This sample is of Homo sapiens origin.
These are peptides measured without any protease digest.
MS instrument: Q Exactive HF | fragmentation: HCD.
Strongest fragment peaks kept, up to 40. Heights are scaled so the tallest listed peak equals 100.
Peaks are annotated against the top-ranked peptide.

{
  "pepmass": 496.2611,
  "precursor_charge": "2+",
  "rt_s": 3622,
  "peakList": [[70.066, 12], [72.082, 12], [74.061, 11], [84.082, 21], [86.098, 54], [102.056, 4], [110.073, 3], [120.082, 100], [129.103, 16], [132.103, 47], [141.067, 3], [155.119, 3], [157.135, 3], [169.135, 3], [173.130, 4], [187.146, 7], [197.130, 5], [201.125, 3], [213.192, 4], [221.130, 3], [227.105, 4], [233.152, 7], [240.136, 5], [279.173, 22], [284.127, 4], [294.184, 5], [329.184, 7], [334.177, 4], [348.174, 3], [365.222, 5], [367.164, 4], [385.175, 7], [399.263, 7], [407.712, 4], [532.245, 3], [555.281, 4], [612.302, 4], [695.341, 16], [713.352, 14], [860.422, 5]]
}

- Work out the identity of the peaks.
  132.103 (y1), 279.173 (y2), 329.184 (b3), 555.281 (b5), 612.302 (b6), 713.352 (b7), 860.422 (b8), 240.136 (b2-H2O), 695.341 (b7-H2O), 348.174 (b7-H2O 2+), 227.105 (internal-PE), 284.127 (internal-PEG), 385.175 (internal-PEGT), 532.245 (internal-PEGTF), 70.066 (imm(P)), 74.061 (imm(T)), 84.082 (imm(K-NH3)), 86.098 (imm(L/I)), 102.056 (imm(E)), 120.082 (imm(F))

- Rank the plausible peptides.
  1) KEAPEGTFL | strong, 90%

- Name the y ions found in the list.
  y1 and y2.